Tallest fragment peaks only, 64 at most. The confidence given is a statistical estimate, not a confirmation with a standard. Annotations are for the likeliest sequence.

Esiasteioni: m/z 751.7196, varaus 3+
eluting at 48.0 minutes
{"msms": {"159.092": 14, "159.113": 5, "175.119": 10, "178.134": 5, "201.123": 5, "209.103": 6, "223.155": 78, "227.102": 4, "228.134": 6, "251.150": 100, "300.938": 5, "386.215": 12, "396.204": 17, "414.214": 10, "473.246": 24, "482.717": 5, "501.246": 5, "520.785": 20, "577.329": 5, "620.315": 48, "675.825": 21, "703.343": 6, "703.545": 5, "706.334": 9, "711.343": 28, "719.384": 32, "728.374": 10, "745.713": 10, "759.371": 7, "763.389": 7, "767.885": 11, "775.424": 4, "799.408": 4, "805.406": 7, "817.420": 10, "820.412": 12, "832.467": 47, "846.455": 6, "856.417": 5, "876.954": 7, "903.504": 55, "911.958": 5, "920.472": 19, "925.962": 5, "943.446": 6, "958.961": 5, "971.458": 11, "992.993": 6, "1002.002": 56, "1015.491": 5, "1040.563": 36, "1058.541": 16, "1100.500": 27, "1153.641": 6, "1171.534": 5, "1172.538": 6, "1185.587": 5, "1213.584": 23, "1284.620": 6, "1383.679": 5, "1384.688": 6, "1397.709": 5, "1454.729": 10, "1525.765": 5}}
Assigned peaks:
175.119	y1
386.215	y3
473.246	y4
620.315	y5
719.384	y6
832.467	y7
903.504	y8
1040.563	y9
520.785	y9++
1153.641	y10
577.329	y10++
1397.709	y12
1454.729	y13
1525.765	y14
763.389	y14++
820.412	y15++
876.954	y16++
920.472	y17++
1002.002	y18++
1058.541	y19++
251.150	b2
414.214	b3
501.246	b4
728.374	b6
799.408	b7
971.458	b9
1100.500	b10
1213.584	b11
675.825	b12++
711.343	b13++
767.885	b14++
817.420	b15++
911.958	y17-NH3++
992.993	y18-H2O++
396.204	b3-H2O
759.371	b14-NH3++
925.962	b17-NH3++
223.155	a2
1185.587	a11
745.713	parent-H2O+++
201.123	internal SL
209.103	internal HA
228.134	internal LN
Likeliest peptide: HLYSLNAGDEIHALVFSPNR, 0.99
Modified residues: none; Elemental formula: C101H153N29O30; Calculated monoisotopic mass: 2252.1338 Da; Mass error: +1.4 ppm; Matched intensity: 87%; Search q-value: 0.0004; Observed mass: 2252.137 Da; Residues the ladder does not order: P18-N19

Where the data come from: Sample conditions: organism: Botrytis cinerea; strain: B05.10; material: mycelium; genotype: wild type; medium: YEPD; extract: anti-lactyllysine enriched tryptic peptides. The digesting enzyme was trypsin. For these measurements the instrument was Q Exactive HF and fragmentation was done by HCD.